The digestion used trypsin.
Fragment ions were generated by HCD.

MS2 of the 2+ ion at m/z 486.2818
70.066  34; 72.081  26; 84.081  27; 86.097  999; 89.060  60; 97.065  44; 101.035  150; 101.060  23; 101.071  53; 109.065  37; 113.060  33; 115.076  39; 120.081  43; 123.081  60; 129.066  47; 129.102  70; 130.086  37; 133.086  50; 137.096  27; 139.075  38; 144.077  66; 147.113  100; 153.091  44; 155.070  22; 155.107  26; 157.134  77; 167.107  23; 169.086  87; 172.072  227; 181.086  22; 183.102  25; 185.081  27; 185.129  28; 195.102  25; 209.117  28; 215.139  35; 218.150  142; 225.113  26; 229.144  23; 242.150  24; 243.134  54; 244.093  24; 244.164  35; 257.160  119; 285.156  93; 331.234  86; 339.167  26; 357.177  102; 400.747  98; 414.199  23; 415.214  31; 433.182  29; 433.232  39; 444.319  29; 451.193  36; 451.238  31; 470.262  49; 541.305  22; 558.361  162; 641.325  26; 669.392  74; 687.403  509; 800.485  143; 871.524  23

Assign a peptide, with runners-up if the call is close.
  (carb)-GAIENLLAK	99%

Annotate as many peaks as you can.
- 84.081: imm(K-NH3)
- 86.097: imm(L/I)
- 101.035: b1
- 129.102: y1-H2O
- 130.086: y1-NH3
- 144.077: a2
- 147.113: y1
- 157.134: internal AI-CO
- 172.072: b2
- 185.129: internal AI
- 215.139: internal IE-CO
- 218.150: y2
- 243.134: internal IE
- 244.093: internal EN
- 257.160: a3
- 285.156: b3
- 331.234: y3
- 339.167: internal IEN-H2O
- 357.177: internal IEN
- 400.747: y7++
- 414.199: b4
- 444.319: y4
- 470.262: internal IENL
- 558.361: y5
- 641.325: b6
- 669.392: y6-H2O
- 687.403: y6
- 800.485: y7
- 871.524: y8